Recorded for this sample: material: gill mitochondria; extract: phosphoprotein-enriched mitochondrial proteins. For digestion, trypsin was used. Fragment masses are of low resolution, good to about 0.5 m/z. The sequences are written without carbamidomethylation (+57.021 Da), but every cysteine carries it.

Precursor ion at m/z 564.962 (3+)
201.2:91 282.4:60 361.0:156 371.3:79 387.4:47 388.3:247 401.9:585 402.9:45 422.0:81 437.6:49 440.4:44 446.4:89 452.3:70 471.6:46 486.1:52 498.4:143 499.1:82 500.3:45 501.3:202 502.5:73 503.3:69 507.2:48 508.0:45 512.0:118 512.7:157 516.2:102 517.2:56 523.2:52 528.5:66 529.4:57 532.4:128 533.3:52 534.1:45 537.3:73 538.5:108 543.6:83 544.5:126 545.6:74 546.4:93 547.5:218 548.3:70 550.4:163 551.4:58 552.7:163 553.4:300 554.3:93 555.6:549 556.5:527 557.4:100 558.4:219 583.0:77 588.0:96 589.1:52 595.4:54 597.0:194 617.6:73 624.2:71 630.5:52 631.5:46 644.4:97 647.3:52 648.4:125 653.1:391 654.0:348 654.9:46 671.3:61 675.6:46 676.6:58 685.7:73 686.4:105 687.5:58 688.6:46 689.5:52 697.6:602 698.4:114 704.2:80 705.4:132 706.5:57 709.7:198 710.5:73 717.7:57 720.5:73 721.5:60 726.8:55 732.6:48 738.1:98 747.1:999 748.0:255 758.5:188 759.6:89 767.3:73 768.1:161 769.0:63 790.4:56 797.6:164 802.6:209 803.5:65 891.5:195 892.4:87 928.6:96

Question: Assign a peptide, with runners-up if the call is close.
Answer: VTVSCKDTPGFIVNR
Estimated probability: 0.99

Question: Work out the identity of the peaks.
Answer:
b(2) 201.2
y(3)-17 371.3
b(4) 387.4
y(3) 388.3
y(7)^2 401.9
b(8)^2 446.4
y(8)^2 452.3
y(4) 501.3
y(4)+i 502.5
y(14)^3 532.4
b(5) 547.5
b(5)+i 548.3
b(11)-18^2 588.0
b(11)^2 597.0
y(5)-18 630.5
y(5) 648.4
b(6) 675.6
y(12)^2 697.6
y(6) 705.4
y(6)+i 706.5
y(13)^2 747.1
b(7) 790.4
y(14)^2 797.6
y(7) 802.6
y(7)+i 803.5
b(8) 891.5
b(8)+i 892.4

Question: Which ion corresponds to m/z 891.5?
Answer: That's b(8) at m/z 891.5, in other words the first 8 residues (VTVSCKDT), charge 1+.

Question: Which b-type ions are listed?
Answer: b2, b4, b5, b6, b7, b8 and b11.

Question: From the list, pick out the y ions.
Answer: y3, y4, y5, y6, y7, y8, y12, y13 and y14.